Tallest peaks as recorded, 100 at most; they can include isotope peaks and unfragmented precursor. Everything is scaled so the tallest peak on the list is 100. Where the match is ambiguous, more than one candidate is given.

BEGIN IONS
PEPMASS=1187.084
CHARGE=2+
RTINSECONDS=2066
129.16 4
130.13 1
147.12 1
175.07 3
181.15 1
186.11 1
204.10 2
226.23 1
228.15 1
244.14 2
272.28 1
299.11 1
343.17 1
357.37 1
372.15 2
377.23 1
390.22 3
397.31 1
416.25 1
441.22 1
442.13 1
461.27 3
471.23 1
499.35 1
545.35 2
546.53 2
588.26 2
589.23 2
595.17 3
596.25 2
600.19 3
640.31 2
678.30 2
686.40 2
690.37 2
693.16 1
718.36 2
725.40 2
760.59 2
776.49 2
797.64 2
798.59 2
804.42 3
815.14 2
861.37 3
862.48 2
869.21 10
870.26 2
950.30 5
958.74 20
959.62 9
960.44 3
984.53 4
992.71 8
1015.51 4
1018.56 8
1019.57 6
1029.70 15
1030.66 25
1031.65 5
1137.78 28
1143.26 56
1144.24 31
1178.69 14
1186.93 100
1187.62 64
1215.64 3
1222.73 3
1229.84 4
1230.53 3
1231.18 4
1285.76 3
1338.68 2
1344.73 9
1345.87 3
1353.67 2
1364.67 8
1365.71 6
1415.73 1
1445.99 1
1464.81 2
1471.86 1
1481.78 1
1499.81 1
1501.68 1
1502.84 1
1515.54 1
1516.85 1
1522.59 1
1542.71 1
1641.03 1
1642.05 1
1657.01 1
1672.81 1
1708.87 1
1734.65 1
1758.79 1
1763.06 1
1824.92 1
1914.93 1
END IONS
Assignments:
m/z 1029.70: y9
m/z 1344.73: b12
m/z 992.71: b18^2
m/z 129.16: y1-H2O
m/z 1015.51: b9
m/z 1345.87: b12 iso1
m/z 1215.64: b11
m/z 461.27: y4
m/z 390.22: y3
m/z 804.42: y7
m/z 678.30: b6
m/z 244.14: b2
m/z 204.10: y2
m/z 372.15: y3-H2O
m/z 690.37: y6
m/z 226.23: b2-H2O
ID: SRAFSESHISLEPQNTQAWGK (confidence 99%)
PTMs: none
Elemental formula: C103H157N31O34
Calculated mass: 2372.1509 Da
Matched intensity: 12%
Source protein: Protein Shroom4 (Shroom4, Q1W617)
Precursor neutral mass: 2372.153 Da
Order not fixed by the main ion series: S1-R2, A3-E6, S7-I9, S10-L11, P13-Q14, T16-Q17, G20-K21

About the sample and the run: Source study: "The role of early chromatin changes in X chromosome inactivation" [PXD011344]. The sample derives from Mus musculus. Sample details: strain: TX1072 female embryonic stem cell line or derived clone; material: embryonic stem cell nuclear extract; extract: anti-FLAG immunoprecipitation, on-bead digest. Digestion protease: trypsin. Tandem mass spectra were obtained on Orbitrap Fusion by means of HCD fragmentation. Low-resolution MS/MS; allow 0.5 m/z on fragment masses.